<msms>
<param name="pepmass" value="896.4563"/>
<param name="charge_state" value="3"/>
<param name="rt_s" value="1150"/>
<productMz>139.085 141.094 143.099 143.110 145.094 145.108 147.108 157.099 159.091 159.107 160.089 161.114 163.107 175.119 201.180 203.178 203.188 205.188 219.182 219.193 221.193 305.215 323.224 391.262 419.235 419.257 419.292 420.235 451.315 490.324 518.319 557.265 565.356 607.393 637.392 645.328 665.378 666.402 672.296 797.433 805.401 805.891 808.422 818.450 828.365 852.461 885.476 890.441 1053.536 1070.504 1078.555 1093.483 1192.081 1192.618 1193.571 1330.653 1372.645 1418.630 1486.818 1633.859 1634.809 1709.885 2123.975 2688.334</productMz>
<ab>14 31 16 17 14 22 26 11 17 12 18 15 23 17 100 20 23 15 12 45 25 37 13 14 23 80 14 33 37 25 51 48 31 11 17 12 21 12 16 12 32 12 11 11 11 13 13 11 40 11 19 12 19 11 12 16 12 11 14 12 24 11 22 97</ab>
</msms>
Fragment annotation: 451.315 (y_1 +K[iTRAQ8plex]), 565.356 (y_2 +N), 852.461 (y_5 +TAD), 1078.555 (y_7 +EP), 1193.571 (y_8 +D), 1634.809 (y_12), 419.257 (b_1 +[iTRAQ8plex]-N), 518.319 (b_2 +V), 665.378 (b_3 +F), 1053.536 (b_6 +WSN[Deamidated]), 805.401 (b_11++), 391.262 (a_1), 490.324 (a_2), 637.392 (a_3), 890.441 (parent-H2O+++), 159.091 (immonium W)
Leading candidate: [iTRAQ8plex]-NVFWSN[Deamidated]GREVDEPTADNK[iTRAQ8plex]
Conf.: 0.80
Other contenders: none found
Neutral mass: 2686.347 Da

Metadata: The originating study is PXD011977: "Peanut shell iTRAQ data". Sampled organism(s): Arachis hypogaea. Protease used: trypsin. The instrument used was TripleTOF 5600.